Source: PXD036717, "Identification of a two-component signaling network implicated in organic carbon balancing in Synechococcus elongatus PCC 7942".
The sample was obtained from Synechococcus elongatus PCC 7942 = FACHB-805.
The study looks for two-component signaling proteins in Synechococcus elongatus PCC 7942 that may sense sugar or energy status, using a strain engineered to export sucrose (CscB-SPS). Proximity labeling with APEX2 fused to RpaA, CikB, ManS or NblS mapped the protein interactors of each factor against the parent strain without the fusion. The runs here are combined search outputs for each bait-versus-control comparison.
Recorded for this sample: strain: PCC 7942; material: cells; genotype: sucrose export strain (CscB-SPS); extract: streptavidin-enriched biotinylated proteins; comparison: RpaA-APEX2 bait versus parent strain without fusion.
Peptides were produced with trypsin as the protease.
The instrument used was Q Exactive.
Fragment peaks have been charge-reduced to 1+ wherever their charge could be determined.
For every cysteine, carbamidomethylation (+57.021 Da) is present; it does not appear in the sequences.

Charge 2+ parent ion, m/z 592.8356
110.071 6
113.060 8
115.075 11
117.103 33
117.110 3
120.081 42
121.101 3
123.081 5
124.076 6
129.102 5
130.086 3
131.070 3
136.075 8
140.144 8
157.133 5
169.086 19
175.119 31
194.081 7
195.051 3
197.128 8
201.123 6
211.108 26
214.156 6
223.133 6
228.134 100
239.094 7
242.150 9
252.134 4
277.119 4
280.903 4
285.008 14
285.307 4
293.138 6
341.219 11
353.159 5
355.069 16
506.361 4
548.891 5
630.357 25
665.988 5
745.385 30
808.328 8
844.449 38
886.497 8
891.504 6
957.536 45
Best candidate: VQIVDINVER (secure, 99%)
Calculated monoisotopic mass: 1183.6561 Da
Precursor error: +0.5 ppm
Explained intensity: 52%
Cleavages seen: 5 of 9
Labelled peaks:
| m/z | ion |
|---|---|
| 175.12 | y1 |
| 211.11 | b2-NH3 |
| 214.16 | internal-QI-CO |
| 228.13 | b2 |
| 242.15 | internal-QI |
| 341.22 | b3 |
| 630.36 | y5 |
| 745.39 | y6 |
| 844.45 | y7 |
| 957.54 | y8 |